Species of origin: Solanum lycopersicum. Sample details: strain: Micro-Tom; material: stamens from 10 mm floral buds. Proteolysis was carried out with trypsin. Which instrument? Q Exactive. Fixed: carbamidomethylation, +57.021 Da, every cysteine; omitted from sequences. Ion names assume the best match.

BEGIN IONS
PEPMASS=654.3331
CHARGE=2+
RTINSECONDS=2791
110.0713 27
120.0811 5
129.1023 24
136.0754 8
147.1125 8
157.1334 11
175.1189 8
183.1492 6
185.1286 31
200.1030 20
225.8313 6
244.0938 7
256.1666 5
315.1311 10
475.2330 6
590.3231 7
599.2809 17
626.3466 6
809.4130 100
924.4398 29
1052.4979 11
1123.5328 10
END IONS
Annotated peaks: y1 +R at 175.1189; y5 at 599.2809; y7 +PI at 809.4130; y8 +D at 924.4398; y9 +Q at 1052.4979; y10 +A at 1123.5328; b2 +LA at 185.1286; b3 +A at 256.1666; a2 at 157.1334; internal AQ at 200.1030; internal QD at 244.0938; internal AQD at 315.1311; imm. Y at 136.0754
Likeliest peptide: LAAQDPISYSSR
Match confidence: 99%
Next best: none
Molecular formula: C56H90N16O20
Intensity explained: 73%
Cleavages seen: 6 of 11
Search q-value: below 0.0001
Order not fixed by the main ion series: L1-A2, P6-I7, S8-S11